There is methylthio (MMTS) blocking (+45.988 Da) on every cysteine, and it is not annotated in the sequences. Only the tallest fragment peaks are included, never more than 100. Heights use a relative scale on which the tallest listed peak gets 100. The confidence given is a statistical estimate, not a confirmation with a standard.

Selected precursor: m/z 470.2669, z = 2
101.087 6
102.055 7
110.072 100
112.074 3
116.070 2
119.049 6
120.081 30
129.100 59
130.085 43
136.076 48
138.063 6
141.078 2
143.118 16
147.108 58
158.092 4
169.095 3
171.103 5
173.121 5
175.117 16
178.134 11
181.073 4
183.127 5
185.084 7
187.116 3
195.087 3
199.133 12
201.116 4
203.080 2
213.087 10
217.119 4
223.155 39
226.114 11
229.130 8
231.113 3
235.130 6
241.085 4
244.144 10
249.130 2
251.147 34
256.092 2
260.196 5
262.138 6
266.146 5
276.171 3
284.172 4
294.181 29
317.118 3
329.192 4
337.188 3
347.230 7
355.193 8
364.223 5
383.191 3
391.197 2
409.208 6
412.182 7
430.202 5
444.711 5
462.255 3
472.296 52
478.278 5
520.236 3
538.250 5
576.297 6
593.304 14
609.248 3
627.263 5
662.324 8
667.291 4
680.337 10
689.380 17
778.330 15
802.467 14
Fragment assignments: y2 (260.196), y3 (347.230), y4 (462.255), y5 (576.297), y6 (689.380), y7 (802.467), b2 (251.147), b4 (478.278), b5 (593.304), b6 (680.337), y1-NH3 (130.085), b6-H2O (662.324), a2 (223.155), imm. H (110.072)
ID: HLLNDSIK
Match confidence: 0.99
Modified residues: none; Calculated mass: 938.5185 Da; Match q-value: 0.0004; Order not shown by the fragments: I7-K8

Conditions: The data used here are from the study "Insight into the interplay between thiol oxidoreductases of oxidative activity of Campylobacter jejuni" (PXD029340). Sampled organism(s): Campylobacter jejuni subsp. jejuni 81116. Protein digestion was performed with trypsin. The instrument in this experiment was Q Exactive.